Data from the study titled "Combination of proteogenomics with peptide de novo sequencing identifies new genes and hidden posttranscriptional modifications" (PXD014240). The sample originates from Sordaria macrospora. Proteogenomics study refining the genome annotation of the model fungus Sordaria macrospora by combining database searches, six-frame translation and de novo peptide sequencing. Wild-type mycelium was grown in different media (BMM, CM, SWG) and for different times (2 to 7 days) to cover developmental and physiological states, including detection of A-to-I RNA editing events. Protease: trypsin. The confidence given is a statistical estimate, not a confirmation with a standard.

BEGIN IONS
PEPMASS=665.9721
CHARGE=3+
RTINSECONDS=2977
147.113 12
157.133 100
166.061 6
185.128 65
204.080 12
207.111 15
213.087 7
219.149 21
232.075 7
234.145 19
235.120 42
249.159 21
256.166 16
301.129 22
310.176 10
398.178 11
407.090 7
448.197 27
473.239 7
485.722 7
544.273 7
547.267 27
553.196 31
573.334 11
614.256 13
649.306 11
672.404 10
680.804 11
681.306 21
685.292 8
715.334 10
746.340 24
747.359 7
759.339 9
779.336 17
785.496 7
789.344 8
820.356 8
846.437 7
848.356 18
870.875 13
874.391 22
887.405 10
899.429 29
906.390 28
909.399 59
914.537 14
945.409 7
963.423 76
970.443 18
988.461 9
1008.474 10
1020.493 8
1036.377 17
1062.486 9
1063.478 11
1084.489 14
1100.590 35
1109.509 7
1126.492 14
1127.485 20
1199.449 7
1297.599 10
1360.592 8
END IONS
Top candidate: YHFVPDQTVYSDAYYK
Match confidence: fairly high, 90%
Precursor mass error: -5.3 ppm | Protein: FAS1 domain-containing protein (SMACR_01367, A0A8S8ZUV7)
Fragment annotation: y1 at 147.11; b2 at 301.13; y2 at 310.18; b3 at 448.20; y3 at 473.24; b8-H2O(2+) at 485.72; y4 at 544.27; b4 at 547.27; y6 at 746.34; b6 at 759.34; b7 at 887.41; y7 at 909.40; b8-H2O at 970.44; b8 at 988.46; y8 at 1008.47; y9 at 1109.51